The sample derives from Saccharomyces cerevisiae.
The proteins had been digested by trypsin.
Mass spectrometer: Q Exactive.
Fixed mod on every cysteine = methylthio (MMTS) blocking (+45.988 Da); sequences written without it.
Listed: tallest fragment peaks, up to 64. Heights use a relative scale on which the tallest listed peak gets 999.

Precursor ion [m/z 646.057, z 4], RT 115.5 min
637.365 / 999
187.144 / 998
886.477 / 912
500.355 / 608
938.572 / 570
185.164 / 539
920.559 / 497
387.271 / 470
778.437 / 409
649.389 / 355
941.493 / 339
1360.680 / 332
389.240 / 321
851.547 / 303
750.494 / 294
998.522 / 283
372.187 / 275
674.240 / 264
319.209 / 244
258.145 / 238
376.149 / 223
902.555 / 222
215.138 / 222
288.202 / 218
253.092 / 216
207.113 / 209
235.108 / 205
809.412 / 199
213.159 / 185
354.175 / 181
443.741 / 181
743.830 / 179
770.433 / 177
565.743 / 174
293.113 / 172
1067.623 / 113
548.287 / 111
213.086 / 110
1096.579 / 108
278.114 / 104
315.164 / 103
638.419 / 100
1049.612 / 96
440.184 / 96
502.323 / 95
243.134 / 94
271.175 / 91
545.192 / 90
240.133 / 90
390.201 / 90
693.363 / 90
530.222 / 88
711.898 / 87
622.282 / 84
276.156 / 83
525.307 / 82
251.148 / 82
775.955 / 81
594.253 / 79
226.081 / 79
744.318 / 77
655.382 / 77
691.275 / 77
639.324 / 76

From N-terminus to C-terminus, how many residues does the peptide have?
The peptide has 21 residues.

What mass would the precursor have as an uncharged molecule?
From (m/z − 1.00728) × 4 we get 2580.199 Da.

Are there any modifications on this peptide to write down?
None.

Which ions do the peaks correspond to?
y2 = 276.156 | y3 = 389.240 | y4 = 502.323 | y5 = 649.389 | y6 = 778.437 | y7 = 941.493 | y8 = 998.522 | y9++ = 548.287 | b2 = 253.092 | b4 = 545.192 | b5 = 674.240 | b8++ = 530.222 | b9++ = 565.743 | b10++ = 622.282 | b12++ = 743.830 | y2-H2O = 258.145 | internal EFI = 390.201 | internal YEF = 440.184 | internal PGYEF = 594.253

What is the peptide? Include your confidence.
HDYEEKQEAIENPGYEFILEK [confident]

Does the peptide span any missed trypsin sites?
1 (after K6).

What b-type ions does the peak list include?
b2, b4, b5, b8, b9, b10 and b12.

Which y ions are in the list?
y2, y3, y4, y5, y6, y7, y8 and y9.